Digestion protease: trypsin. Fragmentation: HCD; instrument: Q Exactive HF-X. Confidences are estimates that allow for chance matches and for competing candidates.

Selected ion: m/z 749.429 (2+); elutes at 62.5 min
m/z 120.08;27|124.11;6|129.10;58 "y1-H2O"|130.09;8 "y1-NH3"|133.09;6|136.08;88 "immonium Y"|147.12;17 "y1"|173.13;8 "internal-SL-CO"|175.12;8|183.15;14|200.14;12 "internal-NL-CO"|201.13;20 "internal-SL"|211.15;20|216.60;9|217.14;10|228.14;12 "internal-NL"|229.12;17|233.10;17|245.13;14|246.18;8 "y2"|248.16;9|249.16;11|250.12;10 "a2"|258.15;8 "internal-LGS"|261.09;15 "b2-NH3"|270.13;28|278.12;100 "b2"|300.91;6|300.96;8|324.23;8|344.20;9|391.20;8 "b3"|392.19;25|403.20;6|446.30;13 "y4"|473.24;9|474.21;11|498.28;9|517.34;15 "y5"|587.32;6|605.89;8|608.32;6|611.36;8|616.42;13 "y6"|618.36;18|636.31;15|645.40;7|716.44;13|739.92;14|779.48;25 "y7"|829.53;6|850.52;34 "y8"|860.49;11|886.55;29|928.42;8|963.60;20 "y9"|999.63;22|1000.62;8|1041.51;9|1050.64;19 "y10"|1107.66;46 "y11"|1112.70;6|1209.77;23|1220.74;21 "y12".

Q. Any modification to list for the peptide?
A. No, nothing to report.

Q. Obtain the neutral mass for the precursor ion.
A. The expression (m/z − 1.00728) × 2 evaluates to 1496.843 Da.

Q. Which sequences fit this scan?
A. YNLGSLAYVASLVK
Confidence: secure, 99%

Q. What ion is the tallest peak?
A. It is b2 at m/z 278.12: the first 2 residues (YN), charge 1+.